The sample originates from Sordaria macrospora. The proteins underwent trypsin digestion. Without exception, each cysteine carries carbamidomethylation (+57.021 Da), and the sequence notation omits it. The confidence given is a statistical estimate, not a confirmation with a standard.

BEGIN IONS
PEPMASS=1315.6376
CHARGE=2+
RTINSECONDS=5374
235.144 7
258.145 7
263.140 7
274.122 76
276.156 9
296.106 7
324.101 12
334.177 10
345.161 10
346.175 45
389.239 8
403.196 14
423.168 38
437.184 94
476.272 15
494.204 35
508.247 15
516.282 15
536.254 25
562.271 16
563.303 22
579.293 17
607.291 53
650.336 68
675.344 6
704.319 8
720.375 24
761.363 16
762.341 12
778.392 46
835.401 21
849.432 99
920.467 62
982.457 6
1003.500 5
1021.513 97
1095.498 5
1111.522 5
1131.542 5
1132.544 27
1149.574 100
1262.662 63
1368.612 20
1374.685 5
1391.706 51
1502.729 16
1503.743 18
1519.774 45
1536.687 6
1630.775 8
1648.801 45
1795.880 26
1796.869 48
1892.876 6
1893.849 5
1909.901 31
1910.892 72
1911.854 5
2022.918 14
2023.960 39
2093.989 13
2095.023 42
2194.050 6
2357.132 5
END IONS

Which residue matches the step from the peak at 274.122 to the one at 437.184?
The interval measures 163.062 and matches tyrosine (Y), residue mass 163.063.

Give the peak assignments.
y2 +EK	276.16
y3 +L	389.24
y4 +S	476.27
y5 +S	563.30
y6 +S	650.34
y7 +Q	778.39
y8 +A	849.43
y9 +A	920.47
y10 +T	1021.51
y11 +Q	1149.57
y12 +I	1262.66
y13 +E	1391.71
y14 +Q	1519.77
y15 +E	1648.80
y16 +F	1795.88
y17 +D	1910.89
y18 +L	2023.96
y19 +A	2095.02
y21 +YV	2357.13
b2 +LC	274.12
b3 +Y	437.18
b4 +V	536.25
b5 +A	607.29
b6 +L	720.38
b7 +D	835.40
b9 +FE	1111.52
b11 +QE	1368.61
y2-H2O	258.15
y7-NH3	761.36
y10-H2O	1003.50
y11-NH3	1132.54
y13-NH3	1374.69
y14-NH3	1502.73
y15-H2O	1630.78
y17-H2O	1892.88
a5	579.29
internal YV-CO	235.14
internal YV	263.14
internal CY-CO	296.11
internal CY	324.10
internal YVA	334.18
internal CYV	423.17
internal CYVA	494.20
y14-NH3 iso1	1503.74
y16 iso1	1796.87

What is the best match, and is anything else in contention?
LCYVALDFEQEIQTAAQSSSLEK - firm, 99%

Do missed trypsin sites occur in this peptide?
No.

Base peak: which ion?
m/z 1149.574, ion y11, the last 11 residues (QTAAQSSSLEK), charge 1+.